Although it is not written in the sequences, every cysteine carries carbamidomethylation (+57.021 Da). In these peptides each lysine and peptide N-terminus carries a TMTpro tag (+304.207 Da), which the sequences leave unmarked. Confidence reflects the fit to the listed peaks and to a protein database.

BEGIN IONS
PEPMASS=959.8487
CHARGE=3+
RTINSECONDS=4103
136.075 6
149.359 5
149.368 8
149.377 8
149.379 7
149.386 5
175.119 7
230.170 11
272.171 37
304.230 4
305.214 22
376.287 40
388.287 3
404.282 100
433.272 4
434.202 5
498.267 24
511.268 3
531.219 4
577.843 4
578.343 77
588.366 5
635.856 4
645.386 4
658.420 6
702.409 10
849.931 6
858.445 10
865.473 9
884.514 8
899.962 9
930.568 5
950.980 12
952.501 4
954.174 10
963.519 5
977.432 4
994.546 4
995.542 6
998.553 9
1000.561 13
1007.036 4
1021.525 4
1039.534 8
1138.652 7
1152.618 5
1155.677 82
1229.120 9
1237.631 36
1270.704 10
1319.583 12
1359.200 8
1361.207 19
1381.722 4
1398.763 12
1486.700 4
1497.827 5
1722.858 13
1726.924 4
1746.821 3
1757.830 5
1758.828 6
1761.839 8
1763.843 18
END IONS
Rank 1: VPSGGYSSINNVQDPQKPEPR
Probability correct: 0.99
Modifications: only the fixed ones
Error: -1.2 ppm
Protein: Endoplasmic reticulum mannosyl-oligosaccharide 1,2-alpha-mannosidase (MAN1B1, Q9UKM7)
Protein positions: 633-653
Residues whose order the peaks leave open: P2-S3, P15-Q16, P18-E19
Identified fragments: imm(Y) = 136.075; y1 = 175.119; y2 = 272.171; whole tag = 305.214; a1 = 376.287; b1 = 404.282; y4 = 498.267; y7++ = 578.343; b3 = 588.366; y8++ = 635.856; b4 = 645.386; int(PQK) = 658.420; b5 = 702.409; b6 = 865.473; int(PQKPE) = 884.514; y5 = 930.568; b7 = 952.501; p-NH3+++ = 954.174; y14++ = 963.519; y15++ = 1007.036; b8-H2O = 1021.525; b8 = 1039.534; y7-NH3 = 1138.652; b9 = 1152.618; y7 = 1155.677; y20-NH3++ = 1229.120; y20++ = 1237.631; y8 = 1270.704; y9 = 1398.763; y10 = 1497.827; b14 = 1722.858

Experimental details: Sample from Homo sapiens. The study asks how threonine and the tRNA t6A-modifying enzyme YRDC support elevated translation in glioblastoma stem cells. Proteomes of patient-derived glioblastoma stem cells grown in control or threonine-altered medium were compared using multiplexed TMTpro labelling. Recorded for this sample: strain: GSC456; material: glioblastoma stem cells; health: glioblastoma; fraction: 04. The proteins were cleaved with trypsin. Instrument used: Orbitrap Fusion Lumos. Fragmentation used: HCD.